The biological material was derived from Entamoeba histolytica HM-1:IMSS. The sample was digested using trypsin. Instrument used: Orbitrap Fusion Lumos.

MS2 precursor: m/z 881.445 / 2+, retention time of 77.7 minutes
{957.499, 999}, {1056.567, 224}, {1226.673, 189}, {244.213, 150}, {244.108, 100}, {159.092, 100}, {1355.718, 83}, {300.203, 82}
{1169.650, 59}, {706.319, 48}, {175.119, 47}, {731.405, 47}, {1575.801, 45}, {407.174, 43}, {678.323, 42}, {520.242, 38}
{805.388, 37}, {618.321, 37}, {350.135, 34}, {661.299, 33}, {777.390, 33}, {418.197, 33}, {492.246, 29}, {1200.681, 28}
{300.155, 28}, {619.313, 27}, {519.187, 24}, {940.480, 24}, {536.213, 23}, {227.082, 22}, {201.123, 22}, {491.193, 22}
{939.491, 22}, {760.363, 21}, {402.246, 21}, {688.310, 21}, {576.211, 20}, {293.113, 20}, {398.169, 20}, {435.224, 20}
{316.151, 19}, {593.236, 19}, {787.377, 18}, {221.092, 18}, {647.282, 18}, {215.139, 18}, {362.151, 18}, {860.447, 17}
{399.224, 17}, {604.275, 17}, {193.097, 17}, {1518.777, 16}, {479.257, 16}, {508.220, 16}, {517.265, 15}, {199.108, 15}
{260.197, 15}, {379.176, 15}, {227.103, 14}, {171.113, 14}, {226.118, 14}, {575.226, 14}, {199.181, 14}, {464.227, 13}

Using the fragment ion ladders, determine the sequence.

The precursor m/z of 881.445 at charge 2+ translates to a neutral mass of 1760.875 Da.

y series read C-terminus first; origin at water plus a proton (19.018):
y1 175.119: +156.101 = R
y3 402.246: +227.127 = perhaps A + R, or L/I + N, or Q + V (order unknown)
y5 618.321: +216.075 = perhaps D + T, or E + S (order unknown)
y6 731.405: +113.084 = L/I
y7 860.447: +129.042 = E
y8 957.499: +97.052 = P
y9 1056.567: +99.068 = V
y10 1169.650: +113.083 = L/I
y11 1226.673: +57.023 = G
y12 1355.718: +129.045 = E
y13 1518.777: +163.059 = Y
y14 1575.801: +57.024 = G
Spacing between the final y ion and MH+: 186.08 = W

b-ion ladder, read starting at the N-terminus, from a single proton (1.007):
b2 244.108: +243.101 = perhaps D + Q, or E + N, or G + W (order unknown)
b3 407.174: +163.066 = Y
b4 536.213: +129.039 = E
b5 593.236: +57.023 = G
b6 706.319: +113.083 = L/I
b7 805.388: +99.069 = V

These steps get as far as WGYEGLVPEL[gap 216.075][gap 227.127]R, leaving the gaps open. Read L as L or I.

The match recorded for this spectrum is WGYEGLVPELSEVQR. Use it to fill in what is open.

216.075 = SE (calculated 216.075)
227.127 = VQ (calculated 227.127)
The peptide's calculated mass is 1760.873 Da.

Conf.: 0.99
Explained peaks: 175.119 is y1 | 402.246 is y3 | 618.321 is y5 | 731.405 is y6 | 860.447 is y7 | 957.499 is y8 | 479.257 is y8^2+ | 1056.567 is y9 | 1169.650 is y10 | 1226.673 is y11 | 1355.718 is y12 | 1518.777 is y13 | 1575.801 is y14 | 244.108 is b2 | 407.174 is b3 | 536.213 is b4 | 593.236 is b5 | 706.319 is b6 | 805.388 is b7 | 939.491 is y8-H2O | 940.480 is y8-NH3 | 575.226 is b5-H2O | 688.310 is b6-H2O | 787.377 is b7-H2O | 379.176 is a3 | 508.220 is a4 | 678.323 is a6 | 777.390 is a7 | 171.113 is int(GL) | 193.097 is int(GY-CO) | 199.108 is int(PE-CO) | 201.123 is int(LS) | 221.092 is int(GY) | 227.103 is int(PE) | 293.113 is int(YE) | 300.155 is int(EGL) | 316.151 is int(SEV) | 350.135 is int(GYE) | 399.224 is int(EGLV) | 159.092 is imm W